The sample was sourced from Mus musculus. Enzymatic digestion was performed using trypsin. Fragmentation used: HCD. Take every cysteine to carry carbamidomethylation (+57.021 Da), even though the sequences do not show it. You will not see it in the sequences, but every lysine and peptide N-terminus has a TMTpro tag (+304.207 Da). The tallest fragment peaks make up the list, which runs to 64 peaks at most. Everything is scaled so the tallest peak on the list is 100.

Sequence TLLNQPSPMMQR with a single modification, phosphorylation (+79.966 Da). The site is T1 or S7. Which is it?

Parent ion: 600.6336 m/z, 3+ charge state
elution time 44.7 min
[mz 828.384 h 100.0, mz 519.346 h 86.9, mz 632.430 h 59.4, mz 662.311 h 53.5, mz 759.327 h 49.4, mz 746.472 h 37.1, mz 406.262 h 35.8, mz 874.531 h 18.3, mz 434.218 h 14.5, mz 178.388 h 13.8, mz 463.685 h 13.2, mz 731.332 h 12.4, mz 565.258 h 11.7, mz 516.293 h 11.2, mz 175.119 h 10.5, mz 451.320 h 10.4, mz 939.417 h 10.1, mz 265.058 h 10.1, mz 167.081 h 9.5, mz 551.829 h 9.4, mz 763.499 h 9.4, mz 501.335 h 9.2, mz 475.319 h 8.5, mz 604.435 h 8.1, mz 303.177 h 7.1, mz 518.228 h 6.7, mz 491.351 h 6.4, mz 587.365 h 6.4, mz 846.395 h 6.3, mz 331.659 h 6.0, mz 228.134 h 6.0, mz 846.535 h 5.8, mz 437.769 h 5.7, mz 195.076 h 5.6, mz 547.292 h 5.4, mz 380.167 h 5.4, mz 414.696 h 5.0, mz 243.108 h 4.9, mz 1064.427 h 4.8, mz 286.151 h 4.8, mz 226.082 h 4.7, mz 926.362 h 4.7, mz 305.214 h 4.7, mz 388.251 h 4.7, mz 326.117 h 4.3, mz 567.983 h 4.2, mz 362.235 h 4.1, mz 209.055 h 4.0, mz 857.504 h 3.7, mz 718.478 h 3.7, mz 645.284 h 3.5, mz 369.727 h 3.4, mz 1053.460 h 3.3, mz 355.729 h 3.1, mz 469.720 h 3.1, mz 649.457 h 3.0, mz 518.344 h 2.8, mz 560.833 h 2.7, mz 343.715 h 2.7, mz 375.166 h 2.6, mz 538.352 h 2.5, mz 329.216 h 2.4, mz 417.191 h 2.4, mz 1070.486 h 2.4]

A modification at S7 accounts for b2 at 519.346, b3 at 632.430 and b4 at 746.472, whereas one at T1 does not. The modified site is S7, giving TLLNQPS(ph)PMMQR.

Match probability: 99%
Annotated peaks: 828.384 [y7-H3PO4], 519.346 [b2], 632.430 [b3], 662.311 [y5], 746.472 [b4], 406.262 [b1], 874.531 [b5], 434.218 [y3], 463.685 [y7(2+)], 731.332 [y6-H3PO4], 565.258 [y4], 175.119 [y1], 265.058 [internal PS(ph)], 501.335 [b2-H2O], 604.435 [a3], 303.177 [y2], 491.351 [a2], 331.659 [y5(2+)], 228.134 [internal LN], 846.535 [a5], 414.696 [y7-H3PO4(2+)], 243.108 [internal NQ], 286.151 [y2-NH3], 926.362 [y7], 305.214 [intact tag], 857.504 [b5-NH3], 718.478 [a4], 645.284 [y5-NH3], 417.191 [y3-NH3], 1070.486 [y9-H3PO4]